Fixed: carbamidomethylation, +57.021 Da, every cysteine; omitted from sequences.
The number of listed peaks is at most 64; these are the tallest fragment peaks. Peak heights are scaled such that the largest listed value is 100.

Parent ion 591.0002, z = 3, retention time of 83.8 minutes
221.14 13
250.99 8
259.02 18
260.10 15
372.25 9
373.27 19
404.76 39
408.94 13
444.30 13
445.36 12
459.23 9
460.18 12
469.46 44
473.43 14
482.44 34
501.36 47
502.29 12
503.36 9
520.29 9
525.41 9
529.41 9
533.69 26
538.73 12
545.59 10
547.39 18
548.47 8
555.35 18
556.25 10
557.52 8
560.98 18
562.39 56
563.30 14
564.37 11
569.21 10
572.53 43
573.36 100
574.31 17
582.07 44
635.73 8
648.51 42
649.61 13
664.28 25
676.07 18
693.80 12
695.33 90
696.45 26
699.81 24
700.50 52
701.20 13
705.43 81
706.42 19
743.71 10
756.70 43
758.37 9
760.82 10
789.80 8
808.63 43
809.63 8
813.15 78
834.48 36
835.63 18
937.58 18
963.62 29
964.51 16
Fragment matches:
b2-H2O 221.14
y3 373.27
y4 444.30
b8++ 469.46
y9++ 482.44
y5 501.36
y5 M+1 502.29
y10++ 538.73
b10++ 562.39
b5 582.07
y6 648.51
y6 M+1 649.61
b12++ 664.28
b6 695.33
b6 M+1 696.45
b13++ 699.81
y7 705.43
y7 M+1 706.42
b14++ 756.70
b7 808.63
b7 M+1 809.63
b15++ 813.15
y8 834.48
y8 M+1 835.63
b8 937.58
y9 963.62
y9 M+1 964.51
Best candidate: [+26.0157]-IVLDDLIEEGFGALIK
Confidence in the match: 60%
Runners-up: none

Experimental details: The sample analysed here came from Bacillus subtilis subsp. subtilis str. 168. Recorded for this sample: strain: 168 trp+; material: cells (intracellular proteins); extract: Lys-C digest; method: LTQ Orbitrap Elite, CID. Peptides were fragmented with CID. Fragments were measured at unit resolution, so match them within 0.5 m/z.